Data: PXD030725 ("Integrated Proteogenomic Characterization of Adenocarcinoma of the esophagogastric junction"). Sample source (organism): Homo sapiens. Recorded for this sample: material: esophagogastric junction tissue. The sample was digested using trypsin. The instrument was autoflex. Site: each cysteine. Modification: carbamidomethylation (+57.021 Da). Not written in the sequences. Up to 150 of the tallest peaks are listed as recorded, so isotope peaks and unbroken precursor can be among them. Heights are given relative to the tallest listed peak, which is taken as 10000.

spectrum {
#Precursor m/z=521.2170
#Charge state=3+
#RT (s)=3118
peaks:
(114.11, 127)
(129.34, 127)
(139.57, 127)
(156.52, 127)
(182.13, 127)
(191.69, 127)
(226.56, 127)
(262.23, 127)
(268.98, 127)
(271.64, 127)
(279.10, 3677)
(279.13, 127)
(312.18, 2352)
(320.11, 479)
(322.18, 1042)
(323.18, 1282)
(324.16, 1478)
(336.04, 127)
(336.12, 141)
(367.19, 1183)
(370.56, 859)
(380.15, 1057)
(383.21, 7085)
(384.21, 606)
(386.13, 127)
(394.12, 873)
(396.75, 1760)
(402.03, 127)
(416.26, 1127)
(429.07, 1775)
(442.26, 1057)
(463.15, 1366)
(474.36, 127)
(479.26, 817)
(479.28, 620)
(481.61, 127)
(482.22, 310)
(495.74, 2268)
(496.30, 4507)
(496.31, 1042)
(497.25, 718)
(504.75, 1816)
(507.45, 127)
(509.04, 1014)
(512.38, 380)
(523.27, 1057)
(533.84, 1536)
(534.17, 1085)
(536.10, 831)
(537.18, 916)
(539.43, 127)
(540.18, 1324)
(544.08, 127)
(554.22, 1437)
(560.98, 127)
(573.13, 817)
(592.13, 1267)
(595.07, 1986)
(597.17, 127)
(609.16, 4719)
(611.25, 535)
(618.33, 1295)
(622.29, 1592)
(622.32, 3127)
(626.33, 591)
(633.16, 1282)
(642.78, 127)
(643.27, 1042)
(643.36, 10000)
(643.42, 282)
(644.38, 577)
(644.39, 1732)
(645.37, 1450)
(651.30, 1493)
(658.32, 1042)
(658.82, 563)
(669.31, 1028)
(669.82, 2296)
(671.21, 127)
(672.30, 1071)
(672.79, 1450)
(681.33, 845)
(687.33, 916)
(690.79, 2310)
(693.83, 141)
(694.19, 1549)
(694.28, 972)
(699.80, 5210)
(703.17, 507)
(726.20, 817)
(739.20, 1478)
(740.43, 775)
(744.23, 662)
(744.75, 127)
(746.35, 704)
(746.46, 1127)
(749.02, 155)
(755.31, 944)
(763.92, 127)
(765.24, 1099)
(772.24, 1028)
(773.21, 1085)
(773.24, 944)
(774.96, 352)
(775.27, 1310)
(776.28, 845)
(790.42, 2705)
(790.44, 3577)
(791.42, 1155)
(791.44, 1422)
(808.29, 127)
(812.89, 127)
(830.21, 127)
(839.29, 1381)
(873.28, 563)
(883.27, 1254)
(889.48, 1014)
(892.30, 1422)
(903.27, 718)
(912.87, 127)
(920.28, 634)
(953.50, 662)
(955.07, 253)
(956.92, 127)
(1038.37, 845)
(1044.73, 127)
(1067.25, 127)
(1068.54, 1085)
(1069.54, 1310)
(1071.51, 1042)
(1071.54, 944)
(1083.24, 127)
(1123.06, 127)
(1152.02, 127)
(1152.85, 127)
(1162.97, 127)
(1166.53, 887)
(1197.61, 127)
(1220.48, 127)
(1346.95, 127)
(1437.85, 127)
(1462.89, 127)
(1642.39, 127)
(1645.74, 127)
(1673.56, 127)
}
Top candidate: W(+31.99)CDDYFFIAHR
P(correct): 90%
Monoisotopic mass: 1560.6456 Da
Share of listed intensity explained: 30%
Cleavages seen: 9 of 10
Organism: Homo sapiens
Order not fixed by the main ion series: C2-D3
Peak assignments:
* 312.18 = y2
* 383.21 = y3
* 496.30 = y4
* 643.36 = y5
* 322.18 = y5^2
* 790.44 = y6
* 953.50 = y7
* 1068.54 = y8
* 672.30 = y10^2
* 609.16 = b4
* 772.24 = b5
* 694.28 = b10^2
* 479.28 = y4-NH3
* 1166.53 = y9-NH3
* 744.23 = a5
* 773.24 = b5 M+1
* 791.44 = y6 M+1
* 1069.54 = y8 M+1